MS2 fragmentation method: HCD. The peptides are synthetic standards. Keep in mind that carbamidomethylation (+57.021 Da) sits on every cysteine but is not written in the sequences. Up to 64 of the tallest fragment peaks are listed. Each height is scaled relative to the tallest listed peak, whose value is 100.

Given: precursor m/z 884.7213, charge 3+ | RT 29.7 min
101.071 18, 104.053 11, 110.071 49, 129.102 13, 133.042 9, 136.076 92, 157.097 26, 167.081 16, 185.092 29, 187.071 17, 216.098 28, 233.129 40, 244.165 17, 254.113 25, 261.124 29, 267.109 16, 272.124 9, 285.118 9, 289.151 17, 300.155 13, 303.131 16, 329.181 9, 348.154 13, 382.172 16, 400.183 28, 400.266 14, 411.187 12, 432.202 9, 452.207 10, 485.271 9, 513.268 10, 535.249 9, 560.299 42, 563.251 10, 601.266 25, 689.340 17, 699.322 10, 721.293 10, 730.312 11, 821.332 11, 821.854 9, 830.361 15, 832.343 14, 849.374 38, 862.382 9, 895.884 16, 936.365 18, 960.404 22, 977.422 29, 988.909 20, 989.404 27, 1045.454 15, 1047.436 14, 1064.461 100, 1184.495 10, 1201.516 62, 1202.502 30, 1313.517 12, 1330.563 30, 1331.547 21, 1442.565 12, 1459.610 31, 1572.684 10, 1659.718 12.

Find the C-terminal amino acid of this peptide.
Residue: lysine (K).

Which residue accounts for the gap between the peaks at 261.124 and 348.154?
Peak-to-peak difference 87.030; matches serine (S), residue mass 87.032.

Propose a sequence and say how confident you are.
YPSSQLGEMSLEEHSQCECRPK
Assignment confidence: 99%

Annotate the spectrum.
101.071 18 immonium Q, 104.053 11 immonium M, 110.071 49 immonium H, 129.102 13 y1-18, 133.042 9 immonium C(cam), 136.076 92 immonium Y, 157.097 26 internal-PS-28, 167.081 16 internal-PS-18, 185.092 29 internal-PS, 187.071 17 internal-GE, 216.098 28 internal-SQ, 233.129 40 a2, 244.165 17 y2, 254.113 25 internal-PSS-18, 261.124 29 b2, 267.109 16 internal-EH, 272.124 9 internal-PSS, 285.118 9 internal-SSQ-18, 289.151 17 unknown, 300.155 13 internal-LGE, 303.131 16 internal-SSQ, 329.181 9 internal-SQL, 348.154 13 b3, 382.172 16 unknown, 400.183 28 internal-PSSQ, 400.266 14 y3, 411.187 12 unknown, 432.202 9 unknown, 452.207 10 unknown, 485.271 9 unknown, 513.268 10 internal-PSSQL, 535.249 9 a5, 560.299 42 y4, 563.251 10 b5, 601.266 25 y9^2+, 689.340 17 y5, 699.322 10 unknown, 721.293 10 y11-18^2+, 730.312 11 y11^2+, 821.332 11 unknown, 821.854 9 y13-17^2+, 830.361 15 y13^2+, 832.343 14 y6-17, 849.374 38 y6, 862.382 9 b8, 895.884 16 y14^2+, 936.365 18 unknown, 960.404 22 y15^2+, 977.422 29 y7, 988.909 20 y16^2+, 989.404 27 y16^2+ 13C, 1045.454 15 y17^2+, 1047.436 14 y8-17, 1064.461 100 y8, 1184.495 10 y9-17, 1201.516 62 y9, 1202.502 30 unknown, 1313.517 12 y10-17, 1330.563 30 y10, 1331.547 21 unknown, 1442.565 12 y11-17, 1459.610 31 y11, 1572.684 10 y12, 1659.718 12 y13.

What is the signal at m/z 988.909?
m/z 988.909 is assigned as y16^2+, that is, the last 16 residues (GEMSLEEHSQCECRPK), charge 2+.

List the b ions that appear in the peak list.
b2, b3, b5 and b8.

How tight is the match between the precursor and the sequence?
Referenced to the computed m/z of 884.7211, the error is +0.2 ppm.